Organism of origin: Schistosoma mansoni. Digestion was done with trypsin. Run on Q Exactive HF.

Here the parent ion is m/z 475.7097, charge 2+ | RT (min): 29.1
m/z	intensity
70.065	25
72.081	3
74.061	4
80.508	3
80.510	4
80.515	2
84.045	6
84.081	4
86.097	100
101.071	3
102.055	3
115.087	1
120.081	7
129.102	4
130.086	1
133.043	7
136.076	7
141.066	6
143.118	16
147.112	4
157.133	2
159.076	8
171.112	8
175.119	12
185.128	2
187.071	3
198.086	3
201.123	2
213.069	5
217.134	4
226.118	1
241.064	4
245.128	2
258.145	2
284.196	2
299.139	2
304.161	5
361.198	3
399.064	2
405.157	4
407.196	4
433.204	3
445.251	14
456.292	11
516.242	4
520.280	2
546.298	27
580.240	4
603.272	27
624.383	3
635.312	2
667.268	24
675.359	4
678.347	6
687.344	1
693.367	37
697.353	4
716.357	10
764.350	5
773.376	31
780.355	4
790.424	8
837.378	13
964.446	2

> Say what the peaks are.
- 84.05: immonium E-H2O
- 84.08: immonium K-NH3
- 86.10: immonium L/I
- 102.06: immonium E
- 129.10: y1-H2O
- 130.09: y1-NH3
- 147.11: y1
- 159.08: a2
- 187.07: b2
- 258.15: y2-H2O
- 407.20: y3
- 520.28: y4
- 635.31: y5
- 764.35: y6

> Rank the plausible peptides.
GEEDLMEK
P(correct): 99%

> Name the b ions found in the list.
b2.

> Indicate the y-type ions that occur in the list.
y1, y3, y4, y5 and y6.

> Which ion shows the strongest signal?
The ion immonium L/I gives the peak at m/z 86.097; it corresponds to the immonium ion of leucine or isoleucine.

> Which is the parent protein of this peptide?
T-complex protein 1 subunit theta (G4VPS5), residues 271 to 278.